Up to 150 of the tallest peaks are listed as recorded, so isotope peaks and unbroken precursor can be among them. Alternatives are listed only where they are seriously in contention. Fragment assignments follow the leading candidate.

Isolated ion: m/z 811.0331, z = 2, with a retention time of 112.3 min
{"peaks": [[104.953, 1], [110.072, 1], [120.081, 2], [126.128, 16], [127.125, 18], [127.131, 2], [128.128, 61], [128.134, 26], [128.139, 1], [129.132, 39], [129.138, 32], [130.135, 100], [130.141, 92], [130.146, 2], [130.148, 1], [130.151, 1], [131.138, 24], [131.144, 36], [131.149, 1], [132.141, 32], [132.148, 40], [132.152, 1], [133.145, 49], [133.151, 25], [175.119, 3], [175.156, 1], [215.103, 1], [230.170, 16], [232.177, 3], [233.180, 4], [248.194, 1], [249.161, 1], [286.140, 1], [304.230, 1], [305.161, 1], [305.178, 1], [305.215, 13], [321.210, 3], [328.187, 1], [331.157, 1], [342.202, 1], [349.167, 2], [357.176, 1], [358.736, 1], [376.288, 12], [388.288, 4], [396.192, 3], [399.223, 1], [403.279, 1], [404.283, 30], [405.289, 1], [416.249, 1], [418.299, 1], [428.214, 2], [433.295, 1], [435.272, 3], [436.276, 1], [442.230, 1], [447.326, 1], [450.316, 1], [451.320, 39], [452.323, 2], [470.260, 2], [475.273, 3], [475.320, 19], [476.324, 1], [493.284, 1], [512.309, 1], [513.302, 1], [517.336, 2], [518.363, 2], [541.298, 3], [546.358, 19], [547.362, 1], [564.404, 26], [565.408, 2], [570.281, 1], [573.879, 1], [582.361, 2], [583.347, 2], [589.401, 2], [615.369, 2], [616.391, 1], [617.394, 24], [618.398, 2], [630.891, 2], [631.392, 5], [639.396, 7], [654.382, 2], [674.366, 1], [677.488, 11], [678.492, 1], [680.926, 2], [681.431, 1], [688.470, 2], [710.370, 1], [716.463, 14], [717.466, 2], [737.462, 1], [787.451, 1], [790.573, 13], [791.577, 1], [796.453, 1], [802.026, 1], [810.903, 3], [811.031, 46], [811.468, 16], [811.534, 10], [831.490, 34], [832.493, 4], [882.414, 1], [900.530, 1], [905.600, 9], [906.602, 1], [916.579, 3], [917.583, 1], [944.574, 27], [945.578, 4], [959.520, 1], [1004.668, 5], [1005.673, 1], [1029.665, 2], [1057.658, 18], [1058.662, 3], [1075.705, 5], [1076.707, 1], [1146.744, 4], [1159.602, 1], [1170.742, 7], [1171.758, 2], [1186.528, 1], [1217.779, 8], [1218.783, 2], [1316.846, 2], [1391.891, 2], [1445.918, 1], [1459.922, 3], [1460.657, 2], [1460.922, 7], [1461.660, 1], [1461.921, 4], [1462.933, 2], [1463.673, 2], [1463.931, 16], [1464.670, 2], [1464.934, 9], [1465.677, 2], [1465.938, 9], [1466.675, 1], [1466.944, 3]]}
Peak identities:
y1 +K(tmtpro)	451.320
y2 +I	564.404
y3 +I	677.488
y4 +L	790.573
y5 +D	905.600
y6 +V	1004.668
y7 +A	1075.705
y8 +A	1146.744
y8 2+	573.879
y9 +A	1217.779
b1 +(tmtpro)-V	404.283
b2 +A	475.320
b3 +A	546.358
b4 +A	617.394
b5 +V	716.463
b6 +D	831.490
b7 +L	944.574
b8 +I	1057.658
b9 +I	1170.742
a1	376.288
a2	447.326
a3	518.363
a4	589.401
a5	688.470
a7	916.579
a8	1029.665
parent-H2O 2+	802.026
parent 2+	811.031
internal-VD	215.103
internal-AVD	286.140
internal-VDL	328.187
internal-DLI	342.202
internal-AAVD	357.176
internal-AVDL	399.223
whole tag	305.215
reporter	126.128
reporter	127.125
reporter	127.131
reporter	128.128
reporter	128.134
reporter	128.139
reporter	129.132
reporter	129.138
reporter	130.135
reporter	130.141
reporter	130.146
reporter	130.148
reporter	131.138
reporter	131.144
reporter	131.149
reporter	132.141
reporter	132.148
reporter	132.152
reporter	133.145
reporter	133.151
b1 iso1	405.289
y1 iso1	452.323
b2 iso1	476.324
b3 iso1	547.362
y2 iso1	565.408
b4 iso1	618.398
y3 iso1	678.492
b5 iso1	717.466
y4 iso1	791.577
parent 2+ iso1	811.534
b6 iso1	832.493
y5 iso1	906.602
a7 iso1	917.583
b7 iso1	945.578
y6 iso1	1005.673
b8 iso1	1058.662
y7 iso1	1076.707
y9 iso1	1218.783
ID: (tmtpro)-VAAAVDLIIK(tmtpro) (prob. 99%)
Mods: a TMTpro tag on the N-terminus and a TMTpro tag on K10
Theoretical neutral mass: 1620.0471 Da
Precursor mass error: +2.8 ppm
Intensity explained: 84%
Backbone bonds with an ion: 9 of 9
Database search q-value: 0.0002
Protein match: Fatty acid synthase (FASN, P49327)
Protein positions: 2397-2406
Species: Homo sapiens
Residues the ladder does not order: none

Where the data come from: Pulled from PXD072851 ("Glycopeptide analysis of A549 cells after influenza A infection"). Host proteins cross-linked to influenza A haemagglutinin were knocked down by siRNA in A549 cells, and the effect on the host proteome and on haemagglutinin glycosylation after infection was measured. Full proteome and glycopeptide-enriched samples were TMT-labelled, pooled and pre-fractionated before LC-MS/MS; these runs are full-proteome fractions of one TMT set. Sample conditions: organism: Homo sapiens; influenza A virus; strain: A549; material: cells; fraction: F13. Enzyme: trypsin. Fragmentation technique: HCD.